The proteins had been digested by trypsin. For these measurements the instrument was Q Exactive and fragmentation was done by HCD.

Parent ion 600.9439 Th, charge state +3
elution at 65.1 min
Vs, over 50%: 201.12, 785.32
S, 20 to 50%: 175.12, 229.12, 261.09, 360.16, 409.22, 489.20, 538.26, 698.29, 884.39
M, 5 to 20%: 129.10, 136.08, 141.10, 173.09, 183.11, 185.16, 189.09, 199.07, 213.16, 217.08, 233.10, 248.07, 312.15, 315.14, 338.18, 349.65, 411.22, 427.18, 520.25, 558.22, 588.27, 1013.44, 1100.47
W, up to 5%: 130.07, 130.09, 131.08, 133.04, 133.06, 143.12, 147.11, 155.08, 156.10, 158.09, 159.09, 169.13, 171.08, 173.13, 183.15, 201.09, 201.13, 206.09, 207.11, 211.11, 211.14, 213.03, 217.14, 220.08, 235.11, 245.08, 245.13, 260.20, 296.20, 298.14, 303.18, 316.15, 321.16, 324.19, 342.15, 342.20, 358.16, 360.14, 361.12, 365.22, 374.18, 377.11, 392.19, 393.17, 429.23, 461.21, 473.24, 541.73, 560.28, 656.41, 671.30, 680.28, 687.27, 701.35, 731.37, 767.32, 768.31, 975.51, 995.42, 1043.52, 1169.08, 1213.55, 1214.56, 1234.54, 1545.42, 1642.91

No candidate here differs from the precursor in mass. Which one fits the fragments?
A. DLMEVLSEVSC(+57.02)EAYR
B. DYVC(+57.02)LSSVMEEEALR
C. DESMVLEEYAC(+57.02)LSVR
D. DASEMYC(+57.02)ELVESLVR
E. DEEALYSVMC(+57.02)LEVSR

A, peptide DLMEVLSEVSC(+57.02)EAYR.

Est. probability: 99%
Fragment matches: 133.04 is immonium C(cam) | 136.08 is immonium Y | 158.09 is y1-NH3+ | 173.09 is int. EA-CO | 175.12 is y1+ | 185.16 is int. VL-CO | 189.09 is int. SE-CO | 199.07 is int. SE-H2O | 201.09 is int. EA | 201.12 is a2+ | 207.11 is int. AY-CO | 211.11 is b2-H2O+ | 213.16 is int. VL | 217.08 is int. SE | 217.14 is int. LM-CO | 220.08 is int. SC(+57.02)-CO | 229.12 is b2+ | 233.10 is int. ME-CO | 235.11 is int. AY | 245.13 is int. LM | 248.07 is int. SC(+57.02) | 261.09 is int. ME | 298.14 is int. SEV-H2O | 316.15 is int. SEV | 321.16 is y2-NH3+ | 324.19 is int. EVL-H2O | 338.18 is y2+ | 342.15 is b3-H2O+ | 342.20 is int. EVL | 349.65 is y5++ | 360.16 is b3+ | 361.12 is int. C(+57.02)EA | 374.18 is int. LME | 377.11 is int. SC(+57.02)E | 392.19 is y3-NH3+ | 393.17 is y6++ | 409.22 is y3+ | 429.23 is int. EVLS | 461.21 is a4+ | 473.24 is int. LMEV | 489.20 is b4+ | 520.25 is y4-H2O+ | 538.26 is y4+ | 541.73 is y9-H2O++ | 560.28 is a5+ | 588.27 is b5+ | 680.28 is y5-H2O+ | 698.29 is y5+ | 701.35 is b6+ | 767.32 is y6-H2O+ | 785.32 is y6+ | 884.39 is y7+ | 995.42 is y8-H2O+ | 1013.44 is y8+ | 1100.47 is y9+ | 1213.55 is y10+ | 1214.56 is y10+ M+1